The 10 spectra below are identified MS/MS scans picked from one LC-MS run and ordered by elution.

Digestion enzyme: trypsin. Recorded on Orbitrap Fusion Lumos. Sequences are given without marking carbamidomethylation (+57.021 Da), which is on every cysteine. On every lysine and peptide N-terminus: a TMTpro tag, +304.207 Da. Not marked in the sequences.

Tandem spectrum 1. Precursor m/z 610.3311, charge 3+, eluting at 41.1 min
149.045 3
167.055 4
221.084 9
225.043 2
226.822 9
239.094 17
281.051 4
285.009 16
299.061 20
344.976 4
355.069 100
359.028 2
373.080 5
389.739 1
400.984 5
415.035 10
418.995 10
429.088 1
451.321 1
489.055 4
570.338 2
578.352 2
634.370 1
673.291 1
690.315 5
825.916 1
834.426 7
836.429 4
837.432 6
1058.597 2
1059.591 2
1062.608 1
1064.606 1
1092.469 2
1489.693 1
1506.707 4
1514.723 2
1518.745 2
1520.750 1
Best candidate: KWTDQSGQDR (high, 90%)
Mods: only the fixed ones | Elemental formula: C66[13C]14H127N19[15N]4O25 | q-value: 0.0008 | Order not fixed by the main ion series: W2-D4, S6-R10
Peak identities: 570.34 (b4(2+)) | 634.37 (b5(2+)) | 673.29 (y6-NH3) | 690.32 (y6) | 1092.47 (y9)

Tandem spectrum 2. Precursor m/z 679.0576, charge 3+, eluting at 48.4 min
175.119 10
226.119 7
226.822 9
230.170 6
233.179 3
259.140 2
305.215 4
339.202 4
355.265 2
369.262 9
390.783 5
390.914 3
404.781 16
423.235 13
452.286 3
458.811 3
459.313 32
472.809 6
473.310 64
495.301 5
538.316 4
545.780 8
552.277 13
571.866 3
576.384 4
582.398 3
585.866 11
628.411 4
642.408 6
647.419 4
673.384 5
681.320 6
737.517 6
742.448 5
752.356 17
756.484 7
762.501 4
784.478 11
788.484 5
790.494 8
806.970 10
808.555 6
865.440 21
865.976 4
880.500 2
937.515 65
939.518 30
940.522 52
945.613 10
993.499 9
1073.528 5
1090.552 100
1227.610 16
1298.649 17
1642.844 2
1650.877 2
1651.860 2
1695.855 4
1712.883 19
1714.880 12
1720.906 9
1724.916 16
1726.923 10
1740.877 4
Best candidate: KAHPQLAEEFTR (very high, 99%)
Mods: only the fixed ones | Elemental formula: C79[13C]14H149N21[15N]4O25 | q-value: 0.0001 | Order not fixed by the main ion series: none
Peak identities: 175.12 (y1) | 226.12 (PQ internal) | 259.14 (y2-NH3) | 305.22 (tag ion) | 339.20 (PQL internal) | 369.26 (b1(2+)) | 404.78 (b2(2+)) | 423.24 (y3) | 473.31 (b3(2+)) | 545.78 (y9(2+)) | 552.28 (y4) | 585.87 (b5(2+)) | 642.41 (b6(2+)) | 673.38 (precursor-NH3(3+)) | 681.32 (y5) | 737.52 (b1) | 742.45 (b8(2+)) | 752.36 (y6) | 806.97 (b9(2+)) | 808.56 (b2) | 865.44 (y7) | 880.50 (b10(2+)) | 945.61 (b3) | 993.50 (y8) | 1073.53 (y9-NH3) | 1090.55 (y9) | 1227.61 (y10) | 1298.65 (y11)

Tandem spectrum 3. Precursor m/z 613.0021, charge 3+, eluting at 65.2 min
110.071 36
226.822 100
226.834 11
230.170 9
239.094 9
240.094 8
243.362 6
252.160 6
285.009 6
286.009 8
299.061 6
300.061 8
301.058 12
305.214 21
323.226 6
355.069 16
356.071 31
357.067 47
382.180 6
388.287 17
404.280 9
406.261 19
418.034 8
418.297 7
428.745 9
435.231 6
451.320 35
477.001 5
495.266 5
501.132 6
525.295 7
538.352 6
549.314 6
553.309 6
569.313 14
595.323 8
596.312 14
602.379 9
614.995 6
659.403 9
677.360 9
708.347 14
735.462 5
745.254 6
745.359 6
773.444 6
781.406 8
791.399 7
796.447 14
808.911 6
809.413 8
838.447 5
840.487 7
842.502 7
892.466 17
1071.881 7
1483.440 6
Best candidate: TPVGNTAAICIYPR (high, 90%)
Mods: only the fixed ones | Elemental formula: C75[13C]7H134N20[15N]2O23S | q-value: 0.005 | Order not fixed by the main ion series: P2-V3, T6-A7, A8-I9, C10-I11, Y12-R14
Peak identities: 305.21 (tag ion) | 406.26 (b1) | 435.23 (y3) | 602.38 (b3) | 659.40 (b4) | 708.35 (y5) | 773.44 (b5) | 892.47 (y7)

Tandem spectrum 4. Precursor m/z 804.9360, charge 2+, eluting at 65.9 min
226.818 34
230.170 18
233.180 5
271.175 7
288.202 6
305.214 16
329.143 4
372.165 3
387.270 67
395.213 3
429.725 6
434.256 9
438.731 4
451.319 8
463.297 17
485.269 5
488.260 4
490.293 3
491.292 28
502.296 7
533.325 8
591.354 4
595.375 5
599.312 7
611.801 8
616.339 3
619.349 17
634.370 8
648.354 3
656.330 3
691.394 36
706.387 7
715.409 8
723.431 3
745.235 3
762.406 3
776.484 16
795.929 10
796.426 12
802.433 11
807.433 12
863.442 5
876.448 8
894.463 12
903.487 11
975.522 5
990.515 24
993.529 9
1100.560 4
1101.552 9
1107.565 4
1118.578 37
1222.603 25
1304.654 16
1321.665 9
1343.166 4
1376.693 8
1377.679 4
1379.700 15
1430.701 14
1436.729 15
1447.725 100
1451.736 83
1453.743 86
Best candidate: WQSTSVNDVLR (very high, 99%)
Mods: only the fixed ones | Elemental formula: C64[13C]7H114N18[15N]2O22 | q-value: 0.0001 | Order not fixed by the main ion series: L10-R11
Peak identities: 271.18 (y2-NH3) | 288.20 (y2) | 305.21 (tag ion) | 329.14 (VND internal) | 387.27 (y3) | 463.30 (a1) | 485.27 (y4-NH3) | 491.29 (b1) | 502.30 (y4) | 591.35 (a2) | 599.31 (y5-NH3) | 616.34 (y5) | 619.35 (b2) | 706.39 (b3) | 715.41 (y6) | 795.93 (precursor-H2O(2+)) | 796.43 (precursor-NH3(2+)) | 802.43 (y7) | 807.43 (b4) | 876.45 (b5-H2O) | 894.46 (b5) | 903.49 (y8) | 975.52 (b6-H2O) | 990.52 (y9) | 993.53 (b6) | 1100.56 (y10-H2O) | 1101.55 (y10-NH3) | 1107.57 (b7) | 1118.58 (y10) | 1222.60 (b8) | 1321.67 (b9)

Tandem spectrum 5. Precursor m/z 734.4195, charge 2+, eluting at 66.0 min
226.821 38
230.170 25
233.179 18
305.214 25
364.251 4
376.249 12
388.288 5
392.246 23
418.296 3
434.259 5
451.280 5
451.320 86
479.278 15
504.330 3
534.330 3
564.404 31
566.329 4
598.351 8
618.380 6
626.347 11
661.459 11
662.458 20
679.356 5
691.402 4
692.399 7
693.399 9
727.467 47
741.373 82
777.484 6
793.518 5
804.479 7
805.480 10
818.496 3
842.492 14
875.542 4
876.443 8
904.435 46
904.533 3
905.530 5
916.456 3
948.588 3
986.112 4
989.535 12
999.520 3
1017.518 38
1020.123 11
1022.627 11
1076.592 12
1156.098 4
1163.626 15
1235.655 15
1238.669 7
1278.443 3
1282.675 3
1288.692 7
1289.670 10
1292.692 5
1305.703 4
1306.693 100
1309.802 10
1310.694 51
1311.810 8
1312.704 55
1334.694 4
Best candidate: SSFDYLK (very high, 99%)
Mods: only the fixed ones | Elemental formula: C56[13C]14H108N10[15N]4O19 | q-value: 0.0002 | Order not fixed by the main ion series: none
Peak identities: 305.21 (tag ion) | 364.25 (a1) | 392.25 (b1) | 451.28 (a2) | 451.32 (y1) | 479.28 (b2) | 564.40 (y2) | 598.35 (a3) | 626.35 (b3) | 727.47 (y3) | 741.37 (b4) | 842.49 (y4) | 876.44 (a5) | 904.44 (b5) | 1017.52 (b6) | 1076.59 (y6)

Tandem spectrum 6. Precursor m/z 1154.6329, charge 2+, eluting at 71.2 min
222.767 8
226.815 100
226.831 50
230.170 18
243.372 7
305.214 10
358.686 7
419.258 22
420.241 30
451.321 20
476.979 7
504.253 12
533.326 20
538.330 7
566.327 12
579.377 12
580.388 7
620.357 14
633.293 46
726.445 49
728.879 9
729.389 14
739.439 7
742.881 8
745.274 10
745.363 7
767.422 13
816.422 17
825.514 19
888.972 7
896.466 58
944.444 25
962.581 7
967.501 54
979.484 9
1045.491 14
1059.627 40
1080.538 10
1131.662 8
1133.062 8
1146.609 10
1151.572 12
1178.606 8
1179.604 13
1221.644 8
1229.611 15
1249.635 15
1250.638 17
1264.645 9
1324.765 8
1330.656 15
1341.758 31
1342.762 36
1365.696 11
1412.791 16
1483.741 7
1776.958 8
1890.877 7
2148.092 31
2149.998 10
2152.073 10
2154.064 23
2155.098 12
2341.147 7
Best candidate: DISFEAPNAPHVFQK (very high, 99%)
Mods: only the fixed ones | Elemental formula: C94[13C]14H164N22[15N]4O29 | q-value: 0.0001 | Order not fixed by the main ion series: P7-N8
Peak identities: 305.21 (tag ion) | 420.24 (b1) | 451.32 (y1) | 533.33 (b2) | 579.38 (y2) | 620.36 (b3) | 726.45 (y3) | 767.42 (b4) | 825.51 (y4) | 896.47 (b5) | 962.58 (y5) | 967.50 (b6) | 1059.63 (y6) | 1178.61 (b8) | 1221.64 (a9) | 1249.64 (b9) | 1250.64 (b9 13C) | 1341.76 (y9) | 1342.76 (y9 13C) | 1412.79 (y10) | 1483.74 (b11)

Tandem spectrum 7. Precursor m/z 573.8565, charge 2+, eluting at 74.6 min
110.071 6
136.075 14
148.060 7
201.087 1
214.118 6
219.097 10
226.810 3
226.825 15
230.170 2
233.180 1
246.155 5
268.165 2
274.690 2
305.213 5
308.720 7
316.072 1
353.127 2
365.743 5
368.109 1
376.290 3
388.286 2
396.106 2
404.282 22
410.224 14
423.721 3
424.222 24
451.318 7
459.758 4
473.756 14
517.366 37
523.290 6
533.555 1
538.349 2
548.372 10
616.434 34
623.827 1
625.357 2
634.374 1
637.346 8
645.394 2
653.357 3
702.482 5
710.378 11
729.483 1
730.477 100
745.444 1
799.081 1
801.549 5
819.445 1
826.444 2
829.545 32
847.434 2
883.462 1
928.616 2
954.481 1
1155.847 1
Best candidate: VIVNVVAE (very high, 99%)
Mods: only the fixed ones | Elemental formula: C46[13C]7H92N10[15N]2O15 | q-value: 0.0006 | Order not fixed by the main ion series: none
Peak identities: 148.06 (y1) | 201.09 (y2-H2O) | 214.12 (VN internal) | 219.10 (y2) | 305.21 (tag ion) | 376.29 (a1) | 404.28 (b1) | 517.37 (b2) | 616.43 (b3) | 702.48 (a4) | 730.48 (b4) | 801.55 (a5) | 829.55 (b5) | 928.62 (b6)

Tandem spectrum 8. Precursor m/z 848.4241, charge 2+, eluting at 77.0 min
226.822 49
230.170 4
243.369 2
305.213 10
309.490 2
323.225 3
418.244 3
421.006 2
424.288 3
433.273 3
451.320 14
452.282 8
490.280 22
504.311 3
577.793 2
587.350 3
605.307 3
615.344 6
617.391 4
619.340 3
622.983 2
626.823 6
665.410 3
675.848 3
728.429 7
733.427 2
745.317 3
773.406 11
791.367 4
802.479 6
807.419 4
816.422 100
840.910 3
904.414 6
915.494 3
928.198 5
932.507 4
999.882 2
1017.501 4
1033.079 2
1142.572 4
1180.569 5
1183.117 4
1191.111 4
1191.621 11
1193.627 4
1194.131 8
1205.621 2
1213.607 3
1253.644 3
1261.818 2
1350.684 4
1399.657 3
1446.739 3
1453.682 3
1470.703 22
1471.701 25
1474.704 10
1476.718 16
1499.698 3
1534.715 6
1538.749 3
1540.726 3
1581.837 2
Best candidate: FYLSM[+15.9949]EDALMR (high, 90%)
Mods: oxidation on M5 | Elemental formula: C69[13C]7H119N15[15N]2O22S2 | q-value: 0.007 | Order not fixed by the main ion series: S4-E6, A8-R11
Peak identities: 305.21 (tag ion) | 424.29 (a1) | 452.28 (b1) | 490.28 (y4) | 587.35 (a2) | 605.31 (y5) | 615.34 (b2) | 728.43 (b3) | 816.42 (precursor-CH4SO(2+)) | 904.41 (y8-CH4SO) | 1017.50 (y9-CH4SO) | 1142.57 (b7-CH4SO) | 1180.57 (y10-CH4SO) | 1213.61 (b8-CH4SO)

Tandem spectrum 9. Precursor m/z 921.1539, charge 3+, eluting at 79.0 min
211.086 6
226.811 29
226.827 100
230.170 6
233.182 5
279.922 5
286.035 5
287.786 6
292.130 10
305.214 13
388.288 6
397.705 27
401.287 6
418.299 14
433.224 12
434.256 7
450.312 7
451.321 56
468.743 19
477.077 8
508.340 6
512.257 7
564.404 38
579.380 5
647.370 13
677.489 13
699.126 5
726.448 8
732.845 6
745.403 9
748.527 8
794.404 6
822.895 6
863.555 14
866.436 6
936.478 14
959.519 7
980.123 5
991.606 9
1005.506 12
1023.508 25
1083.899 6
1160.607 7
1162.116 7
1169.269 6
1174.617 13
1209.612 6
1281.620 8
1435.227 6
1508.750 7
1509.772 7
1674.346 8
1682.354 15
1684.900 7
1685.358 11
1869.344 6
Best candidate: DAGVM[+15.9949]AASWAQYQAQDALIK (very high, 99%)
Mods: oxidation on M5 | Elemental formula: C110[13C]14H195N27[15N]4O37S | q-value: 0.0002 | Order not fixed by the main ion series: D1-V4, W9-A14
Peak identities: 305.21 (tag ion) | 451.32 (y1) | 564.40 (y2) | 647.37 (b4) | 677.49 (y3) | 748.53 (y4) | 794.40 (b5) | 863.56 (y5) | 936.48 (b7) | 959.52 (b8-CH4SO) | 991.61 (y6) | 1005.51 (b8-H2O) | 1023.51 (b8)

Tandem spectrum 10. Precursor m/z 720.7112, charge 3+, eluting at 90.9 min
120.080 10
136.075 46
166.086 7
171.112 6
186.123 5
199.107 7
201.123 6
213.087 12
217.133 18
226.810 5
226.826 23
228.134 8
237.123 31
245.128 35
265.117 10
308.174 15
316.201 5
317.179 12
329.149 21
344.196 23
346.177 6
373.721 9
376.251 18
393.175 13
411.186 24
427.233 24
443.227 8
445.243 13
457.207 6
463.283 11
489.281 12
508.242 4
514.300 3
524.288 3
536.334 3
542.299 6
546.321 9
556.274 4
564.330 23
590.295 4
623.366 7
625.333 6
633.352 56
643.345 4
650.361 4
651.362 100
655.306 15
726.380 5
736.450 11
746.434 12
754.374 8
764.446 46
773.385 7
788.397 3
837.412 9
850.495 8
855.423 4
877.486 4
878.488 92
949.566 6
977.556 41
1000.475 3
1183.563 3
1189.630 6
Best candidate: ASTSINVPDPTPFVTYF (very high, 99%)
Mods: only the fixed ones | Elemental formula: C95[13C]7H151N19[15N]2O30 | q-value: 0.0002 | Order not fixed by the main ion series: P8-D9, P10-T11, P12-T15
Peak identities: 120.08 (immonium F) | 136.08 (immonium Y) | 166.09 (y1) | 171.11 (PT-CO internal) | 199.11 (PT internal) | 201.12 (SI internal) | 213.09 (PD internal) | 217.13 (PF-CO internal) | 228.13 (IN internal) | 237.12 (TY-CO internal) | 245.13 (PF internal) | 265.12 (TY internal) | 329.15 (y2) | 344.20 (PFV internal) | 346.18 (TPF internal) | 376.25 (b1) | 411.19 (PDPT internal) | 443.23 (PTPF internal) | 445.24 (TPFV internal) | 463.28 (b2) | 508.24 (PDPTP internal) | 536.33 (a3) | 542.30 (PTPFV internal) | 546.32 (b3-H2O) | 564.33 (b3) | 623.37 (a4) | 633.35 (b4-H2O) | 643.35 (PTPFVT internal) | 651.36 (b4) | 655.31 (PDPTPF internal) | 736.45 (a5) | 746.43 (b5-H2O) | 764.45 (b5) | 773.39 (y6) | 850.50 (a6) | 878.49 (b6) | 949.57 (a7) | 977.56 (b7) | 1183.56 (y10) | 1189.63 (b9)